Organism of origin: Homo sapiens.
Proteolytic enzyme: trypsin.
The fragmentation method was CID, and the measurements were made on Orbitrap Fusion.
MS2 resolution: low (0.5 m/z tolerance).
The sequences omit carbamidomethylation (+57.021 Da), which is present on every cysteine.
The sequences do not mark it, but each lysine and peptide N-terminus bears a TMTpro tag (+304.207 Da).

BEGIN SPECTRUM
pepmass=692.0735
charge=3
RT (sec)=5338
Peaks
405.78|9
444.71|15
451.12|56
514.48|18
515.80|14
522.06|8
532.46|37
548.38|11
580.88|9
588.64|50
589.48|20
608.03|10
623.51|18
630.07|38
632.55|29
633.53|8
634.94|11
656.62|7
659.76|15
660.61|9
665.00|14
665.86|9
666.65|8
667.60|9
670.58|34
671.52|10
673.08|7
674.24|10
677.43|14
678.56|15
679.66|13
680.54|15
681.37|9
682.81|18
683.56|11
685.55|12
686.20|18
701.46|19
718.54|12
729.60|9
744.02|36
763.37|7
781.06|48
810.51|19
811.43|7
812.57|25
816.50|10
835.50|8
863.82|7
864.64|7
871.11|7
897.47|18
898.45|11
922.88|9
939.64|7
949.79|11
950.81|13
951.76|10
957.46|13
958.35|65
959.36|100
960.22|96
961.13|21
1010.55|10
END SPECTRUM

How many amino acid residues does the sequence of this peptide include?
10 residues.

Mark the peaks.
mz,ion
451.12,y1
588.64,y2
701.46,y3
816.50,y4
522.06,b4(2+)
630.07,b6(2+)
744.02,b8(2+)
812.57,b9(2+)
686.20,precursor-H2O(3+)
589.48,y2 iso1

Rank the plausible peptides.
KGTFTDDLHK - confident, 98%

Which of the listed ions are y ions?
y1, y2, y3 and y4.

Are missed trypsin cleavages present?
Missed cleavage count: 1; located after K1.

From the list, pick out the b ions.
b4, b6, b8 and b9.